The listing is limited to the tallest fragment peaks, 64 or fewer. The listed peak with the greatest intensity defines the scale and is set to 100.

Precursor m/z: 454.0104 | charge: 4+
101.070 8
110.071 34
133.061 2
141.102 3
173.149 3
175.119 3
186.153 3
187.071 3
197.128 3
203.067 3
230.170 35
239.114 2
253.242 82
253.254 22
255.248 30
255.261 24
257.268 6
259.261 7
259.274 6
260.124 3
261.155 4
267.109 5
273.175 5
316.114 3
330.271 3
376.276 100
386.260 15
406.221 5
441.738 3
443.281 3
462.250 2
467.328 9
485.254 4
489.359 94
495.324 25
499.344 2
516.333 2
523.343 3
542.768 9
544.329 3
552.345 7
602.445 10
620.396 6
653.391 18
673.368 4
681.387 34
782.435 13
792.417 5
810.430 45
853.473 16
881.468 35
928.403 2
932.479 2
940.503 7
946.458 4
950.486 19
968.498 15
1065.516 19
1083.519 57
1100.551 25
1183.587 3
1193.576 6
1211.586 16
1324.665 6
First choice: HK(tmt)GEEASDQLLK(tmt)
Certainty: almost certain, 99%
Also possible: n/a
Monoisotopic mass: 1812.0147 Da | Matched intensity: 68% | Organism: Mytilus galloprovincialis | Order not shown by the fragments: H1-K2
Annotation: 101.070 immonium Q; 110.071 immonium H; 187.071 internal GE; 203.067 internal SD; 230.170 whole tag; 316.114 internal GEE; 376.276 y1; 467.328 a2; 489.359 y2; 495.324 b2; 544.329 internal K(tmt)GE; 552.345 b3; 602.445 y3; 653.391 a4; 673.368 internal K(tmt)GEE; 681.387 b4; 782.435 a5; 792.417 b5-H2O; 810.430 b5; 853.473 a6; 881.468 b6; 940.503 a7; 950.486 b7-H2O; 968.498 b7; 1065.516 b8-H2O; 1083.519 b8; 1183.587 a9; 1193.576 b9-H2O; 1211.586 b9; 1324.665 b10

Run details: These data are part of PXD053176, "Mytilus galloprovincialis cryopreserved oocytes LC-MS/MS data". Derived from Mytilus galloprovincialis. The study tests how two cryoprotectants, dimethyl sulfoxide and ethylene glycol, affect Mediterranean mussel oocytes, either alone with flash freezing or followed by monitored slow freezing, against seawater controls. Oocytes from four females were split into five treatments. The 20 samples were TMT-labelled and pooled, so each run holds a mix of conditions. Recorded for this sample: material: oocytes; multiplexed conditions: seawater control, DMSO 1.5 M, ethylene glycol 1.5 M, each cryoprotectant with flash freezing or monitored slow freezing; fraction: 3. Proteolysis was carried out with trypsin. The mass spectrometer was LTQ Orbitrap Elite.